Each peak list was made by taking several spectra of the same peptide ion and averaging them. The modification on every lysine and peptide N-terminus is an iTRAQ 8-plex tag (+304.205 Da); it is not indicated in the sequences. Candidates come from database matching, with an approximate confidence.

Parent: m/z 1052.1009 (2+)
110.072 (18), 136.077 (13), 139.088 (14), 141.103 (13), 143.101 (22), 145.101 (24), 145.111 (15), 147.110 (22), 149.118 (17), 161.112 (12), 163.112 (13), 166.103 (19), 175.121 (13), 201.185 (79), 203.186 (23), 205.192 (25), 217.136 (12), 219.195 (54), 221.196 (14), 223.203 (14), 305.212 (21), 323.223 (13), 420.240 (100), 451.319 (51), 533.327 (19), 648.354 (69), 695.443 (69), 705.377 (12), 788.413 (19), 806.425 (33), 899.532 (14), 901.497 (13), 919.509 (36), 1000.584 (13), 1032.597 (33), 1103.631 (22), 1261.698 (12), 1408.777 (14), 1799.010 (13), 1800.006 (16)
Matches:
1) DLDGTILATGFPFK (99%)
Calculated monoisotopic mass: 2102.1873 Da
Cleavages seen: 12 of 13
Protein: Nus factor SuhB (suhB, P0ADG4)
Residues: 147-160
Fragment annotation: 305.212 -> cleaved tag | 420.240 -> b1 | 451.319 -> y1 | 533.327 -> b2 | 648.354 -> b3 | 695.443 -> y3 | 705.377 -> b4 | 788.413 -> b5-H2O | 806.425 -> b5 | 899.532 -> y5 | 901.497 -> b6-H2O | 919.509 -> b6 | 1000.584 -> y6 | 1032.597 -> b7 | 1103.631 -> b8 | 1261.698 -> b10 | 1408.777 -> b11

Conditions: organism=Escherichia coli. Peptides were fragmented with HCD.